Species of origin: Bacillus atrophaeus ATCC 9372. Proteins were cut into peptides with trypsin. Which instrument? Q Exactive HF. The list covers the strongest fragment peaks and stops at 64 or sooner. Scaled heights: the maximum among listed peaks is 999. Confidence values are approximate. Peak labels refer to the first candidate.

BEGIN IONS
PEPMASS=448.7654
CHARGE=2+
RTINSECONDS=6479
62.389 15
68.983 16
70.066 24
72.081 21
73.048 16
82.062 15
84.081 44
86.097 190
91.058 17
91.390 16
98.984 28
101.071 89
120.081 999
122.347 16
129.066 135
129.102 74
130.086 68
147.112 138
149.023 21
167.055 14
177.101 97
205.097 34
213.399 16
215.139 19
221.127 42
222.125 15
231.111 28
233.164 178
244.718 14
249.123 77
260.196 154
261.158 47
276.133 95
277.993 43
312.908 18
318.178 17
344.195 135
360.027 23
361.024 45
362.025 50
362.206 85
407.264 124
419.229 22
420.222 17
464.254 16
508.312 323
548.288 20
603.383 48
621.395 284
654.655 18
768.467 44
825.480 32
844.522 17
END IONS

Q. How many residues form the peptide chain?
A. It contains 8 residues.

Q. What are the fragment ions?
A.
ion	m/z
y(1)	147.112
y(2)	260.196
y(3)	407.264
y(4)	508.312
y(5)	621.395
y(6)	768.467
y(7)	825.480
b(2)	129.066
b(3)	276.133
y(1)-H2O	129.102
y(1)-NH3	130.086
y(5)-H2O	603.383
a(2)	101.071
int(GF-CO)	177.101
int(GF)	205.097
int(LT)	215.139
int(TF-CO)	221.127
int(TF-H2O)	231.111
int(FL-CO)	233.164
int(TF)	249.123
int(FL)	261.158
int(GFL)	318.178
int(FLT-H2O)	344.195
int(FLT)	362.206
int(GFLT)	419.229
immonium K-NH3	84.081
immonium L/I	86.097
immonium F	120.081

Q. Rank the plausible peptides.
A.
#1 AGFLTFLK	0.99

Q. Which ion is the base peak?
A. You are looking at immonium F at m/z 120.081, which corresponds to the immonium ion of phenylalanine.